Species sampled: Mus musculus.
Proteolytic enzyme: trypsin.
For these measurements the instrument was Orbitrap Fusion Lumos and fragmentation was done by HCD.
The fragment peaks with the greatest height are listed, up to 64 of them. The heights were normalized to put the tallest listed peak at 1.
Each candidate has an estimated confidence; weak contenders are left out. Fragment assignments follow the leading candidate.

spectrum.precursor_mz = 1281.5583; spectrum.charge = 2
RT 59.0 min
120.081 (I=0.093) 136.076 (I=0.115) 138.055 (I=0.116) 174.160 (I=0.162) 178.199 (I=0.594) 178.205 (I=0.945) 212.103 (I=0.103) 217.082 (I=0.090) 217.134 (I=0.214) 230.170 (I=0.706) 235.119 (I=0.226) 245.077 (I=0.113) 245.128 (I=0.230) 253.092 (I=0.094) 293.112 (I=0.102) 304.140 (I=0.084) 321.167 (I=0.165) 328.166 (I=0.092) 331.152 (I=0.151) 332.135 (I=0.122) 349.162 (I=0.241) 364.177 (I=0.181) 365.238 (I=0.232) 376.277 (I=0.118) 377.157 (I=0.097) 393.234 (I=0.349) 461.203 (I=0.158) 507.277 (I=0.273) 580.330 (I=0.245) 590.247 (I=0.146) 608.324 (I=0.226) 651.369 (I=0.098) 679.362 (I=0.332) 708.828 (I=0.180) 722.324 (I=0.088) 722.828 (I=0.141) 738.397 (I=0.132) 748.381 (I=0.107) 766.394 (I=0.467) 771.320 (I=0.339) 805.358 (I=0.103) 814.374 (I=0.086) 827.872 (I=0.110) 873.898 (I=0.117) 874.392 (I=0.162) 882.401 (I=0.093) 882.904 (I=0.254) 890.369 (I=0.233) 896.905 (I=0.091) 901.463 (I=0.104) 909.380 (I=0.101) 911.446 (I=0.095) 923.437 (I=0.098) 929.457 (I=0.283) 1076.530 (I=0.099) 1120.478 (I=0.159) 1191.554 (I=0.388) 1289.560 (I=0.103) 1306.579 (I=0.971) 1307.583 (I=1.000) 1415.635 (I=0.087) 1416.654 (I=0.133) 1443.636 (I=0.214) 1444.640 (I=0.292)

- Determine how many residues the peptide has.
  19 residues.

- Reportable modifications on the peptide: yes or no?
  Yes, report a TMT 6/10/11-plex tag on the N-terminus.

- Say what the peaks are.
  120.081 → Imm-F
136.076 → Imm-Y
230.170 → intact tag
293.112 → y2-18
349.162 → internal HPN
365.238 → a1
393.234 → b1
461.203 → internal PFTD
507.277 → b2
580.330 → a3
590.247 → internal PFTDE
608.324 → b3
651.369 → a4
679.362 → b4
722.324 → b10^2
722.828 → b10^2+i
738.397 → a5
748.381 → b5-18
766.394 → b5
771.320 → y6
827.872 → b12^2
890.369 → y7-18
901.463 → a6
911.446 → b6-18
929.457 → b6
1076.530 → b7
1191.554 → b8
1289.560 → b9-17
1306.579 → b9
1307.583 → b9+i
1415.635 → a10
1443.636 → b10
1444.640 → b10+i

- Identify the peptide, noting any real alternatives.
  [TMT6plex]-YNTASYFDDHPNHPFTDEY, 99%

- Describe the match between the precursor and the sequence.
  Calc. m/z 1281.5560, error +1.8 ppm.